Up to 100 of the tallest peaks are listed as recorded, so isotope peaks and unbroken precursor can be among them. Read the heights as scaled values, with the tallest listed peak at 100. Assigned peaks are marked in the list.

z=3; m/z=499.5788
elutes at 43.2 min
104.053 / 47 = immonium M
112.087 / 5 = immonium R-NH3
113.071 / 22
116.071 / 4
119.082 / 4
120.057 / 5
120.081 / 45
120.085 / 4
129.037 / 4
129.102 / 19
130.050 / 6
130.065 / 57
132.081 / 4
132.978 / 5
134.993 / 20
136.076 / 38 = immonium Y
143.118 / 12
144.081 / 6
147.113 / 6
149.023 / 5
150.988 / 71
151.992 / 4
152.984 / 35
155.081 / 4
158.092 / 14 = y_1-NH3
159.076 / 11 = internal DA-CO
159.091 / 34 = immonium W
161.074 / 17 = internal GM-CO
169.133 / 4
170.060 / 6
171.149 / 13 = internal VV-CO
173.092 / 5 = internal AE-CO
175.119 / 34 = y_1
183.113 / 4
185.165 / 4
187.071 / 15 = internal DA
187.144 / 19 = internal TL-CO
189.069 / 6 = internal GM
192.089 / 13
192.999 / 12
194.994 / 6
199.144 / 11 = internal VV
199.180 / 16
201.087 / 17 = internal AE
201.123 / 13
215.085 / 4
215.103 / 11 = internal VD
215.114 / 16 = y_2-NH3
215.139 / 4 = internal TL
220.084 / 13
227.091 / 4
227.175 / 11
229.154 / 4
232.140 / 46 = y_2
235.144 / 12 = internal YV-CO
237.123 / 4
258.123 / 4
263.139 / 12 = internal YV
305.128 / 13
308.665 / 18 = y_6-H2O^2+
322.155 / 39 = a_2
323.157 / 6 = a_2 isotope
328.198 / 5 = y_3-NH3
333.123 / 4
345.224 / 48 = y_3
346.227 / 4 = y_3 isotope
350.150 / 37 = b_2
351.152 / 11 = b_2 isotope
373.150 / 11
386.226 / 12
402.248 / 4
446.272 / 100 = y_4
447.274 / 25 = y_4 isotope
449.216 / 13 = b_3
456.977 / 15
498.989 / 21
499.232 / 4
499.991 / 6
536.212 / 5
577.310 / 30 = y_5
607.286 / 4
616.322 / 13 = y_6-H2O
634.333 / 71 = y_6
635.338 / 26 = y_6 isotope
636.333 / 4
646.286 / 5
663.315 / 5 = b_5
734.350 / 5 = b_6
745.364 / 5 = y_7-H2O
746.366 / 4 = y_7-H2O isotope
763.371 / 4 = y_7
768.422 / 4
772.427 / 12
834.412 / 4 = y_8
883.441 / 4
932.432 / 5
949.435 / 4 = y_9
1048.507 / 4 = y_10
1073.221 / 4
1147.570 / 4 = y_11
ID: WYVVDAEGMTLGR
ID confidence: 99%
Calculated monoisotopic mass: 1495.7129 Da | Protein match: Large ribosomal subunit protein uL13 (rplM, C7G8L1) | Organism: Roseburia intestinalis

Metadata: The sample analysed here came from Roseburia intestinalis L1-82. Sample details: strain: L1-82; genome: PRJNA30005; medium: YCFA with 0.5% acetylated galactoglucomannan; time: mid-exponential phase. The digest was prepared with trypsin. The fragmentation method was HCD, and the measurements were made on Q Exactive.